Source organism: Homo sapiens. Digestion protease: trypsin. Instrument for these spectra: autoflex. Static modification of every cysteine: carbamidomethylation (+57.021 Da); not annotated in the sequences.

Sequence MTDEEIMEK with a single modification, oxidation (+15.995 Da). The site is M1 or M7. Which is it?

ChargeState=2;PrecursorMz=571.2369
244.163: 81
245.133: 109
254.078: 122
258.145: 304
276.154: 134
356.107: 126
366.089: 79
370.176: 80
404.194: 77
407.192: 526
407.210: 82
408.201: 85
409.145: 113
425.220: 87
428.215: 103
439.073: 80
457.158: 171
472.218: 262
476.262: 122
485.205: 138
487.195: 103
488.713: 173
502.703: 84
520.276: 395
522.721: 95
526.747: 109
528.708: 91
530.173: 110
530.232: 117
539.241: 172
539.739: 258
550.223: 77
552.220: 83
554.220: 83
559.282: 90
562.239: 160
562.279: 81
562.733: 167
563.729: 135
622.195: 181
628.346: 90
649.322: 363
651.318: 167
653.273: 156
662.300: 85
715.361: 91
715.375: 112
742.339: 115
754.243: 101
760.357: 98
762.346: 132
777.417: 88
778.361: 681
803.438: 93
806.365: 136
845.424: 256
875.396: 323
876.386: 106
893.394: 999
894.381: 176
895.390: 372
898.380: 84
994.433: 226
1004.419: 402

It is on M1, making the peptide M[Oxidation]TDEEIMEK. What is seen for y3 at 407.192, y6 at 778.361 and y7 at 893.394 fits M1 and does not fit M7.

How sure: 99%
Fragment matches:
258.145,y2-18
276.154,y2
407.192,y3
488.713,y8-18^2
520.276,y4
539.241,precursor-64^2
562.239,precursor-18^2
562.733,precursor-17^2
622.195,b5
649.322,y5
760.357,y6-18
778.361,y6
893.394,y7
994.433,y8